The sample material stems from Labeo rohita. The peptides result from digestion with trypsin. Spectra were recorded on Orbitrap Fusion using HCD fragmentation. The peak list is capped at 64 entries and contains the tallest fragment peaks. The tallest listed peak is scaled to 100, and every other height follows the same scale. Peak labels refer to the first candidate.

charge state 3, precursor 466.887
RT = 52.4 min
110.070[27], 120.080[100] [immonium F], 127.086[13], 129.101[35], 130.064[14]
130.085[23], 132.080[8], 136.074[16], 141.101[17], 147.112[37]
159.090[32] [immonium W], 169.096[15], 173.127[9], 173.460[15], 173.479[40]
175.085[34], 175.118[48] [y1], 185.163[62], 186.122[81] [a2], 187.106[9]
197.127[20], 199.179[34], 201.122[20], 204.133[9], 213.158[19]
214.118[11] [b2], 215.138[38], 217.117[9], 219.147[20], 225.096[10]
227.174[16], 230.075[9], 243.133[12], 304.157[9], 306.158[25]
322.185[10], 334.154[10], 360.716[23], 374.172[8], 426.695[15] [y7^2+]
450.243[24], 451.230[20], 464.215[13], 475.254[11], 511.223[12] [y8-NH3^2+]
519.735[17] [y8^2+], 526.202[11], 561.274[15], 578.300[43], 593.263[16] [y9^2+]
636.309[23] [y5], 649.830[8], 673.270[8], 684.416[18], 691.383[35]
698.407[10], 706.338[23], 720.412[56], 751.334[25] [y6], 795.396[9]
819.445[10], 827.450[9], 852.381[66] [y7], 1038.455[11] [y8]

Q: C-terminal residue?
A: Arginine, R.

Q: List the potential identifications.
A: NVFWTDSMKDR
Confidence in the match: near certain
Also possible: n/a

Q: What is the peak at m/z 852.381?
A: The signal at m/z 852.381 is annotated y7: the last 7 residues (TDSMKDR), charge 1+.

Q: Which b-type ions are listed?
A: b2.

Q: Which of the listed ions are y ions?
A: y1, y5, y6, y7, y8 and y9.

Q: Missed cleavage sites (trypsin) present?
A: 1 altogether: after K9.